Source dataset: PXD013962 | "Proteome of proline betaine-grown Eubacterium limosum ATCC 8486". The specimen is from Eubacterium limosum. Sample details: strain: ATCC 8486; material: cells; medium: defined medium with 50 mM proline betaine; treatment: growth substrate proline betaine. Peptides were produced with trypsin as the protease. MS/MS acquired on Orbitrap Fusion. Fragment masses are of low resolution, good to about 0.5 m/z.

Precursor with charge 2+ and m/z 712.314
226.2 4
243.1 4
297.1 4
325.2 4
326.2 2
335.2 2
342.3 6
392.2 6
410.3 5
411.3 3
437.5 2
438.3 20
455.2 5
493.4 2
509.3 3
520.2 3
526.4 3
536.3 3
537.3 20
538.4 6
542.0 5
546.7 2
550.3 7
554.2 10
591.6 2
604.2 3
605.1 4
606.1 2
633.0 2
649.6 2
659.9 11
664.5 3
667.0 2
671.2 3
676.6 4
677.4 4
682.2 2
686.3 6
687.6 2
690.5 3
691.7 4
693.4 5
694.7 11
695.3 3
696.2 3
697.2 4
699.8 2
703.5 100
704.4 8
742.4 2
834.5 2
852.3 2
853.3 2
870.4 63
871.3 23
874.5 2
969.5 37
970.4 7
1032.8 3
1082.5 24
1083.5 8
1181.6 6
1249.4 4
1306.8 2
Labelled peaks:
335.2 y2
392.2 y3
493.4 y4
550.3 y5
870.4 y7
969.5 y8
1082.5 y9
542.0 y9(2+)
1181.6 y10
243.1 b2
342.3 b3
455.2 b4
554.2 b5
874.5 b7
1249.4 b11
693.4 y6-17
852.3 y7-18
226.2 b2-17
325.2 b3-17
438.3 b4-17
536.3 b5-18
537.3 b5-17
526.4 a5
703.5 p-18(2+)
538.4 b5-17 isotope
871.3 y7 isotope
970.4 y8 isotope
1083.5 y9 isotope
Candidate sequences:
#1 QNVLVC[Carbamidomethyl]C[Carbamidomethyl]GTGC[Carbamidomethyl]R (0.99)
Elemental formula: C54H94N20O19S3
Theoretical neutral mass: 1422.6166 Da
Intensity explained: 75%
Bond coverage: 9 of 11
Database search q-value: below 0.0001
Observed mass: 1422.613 Da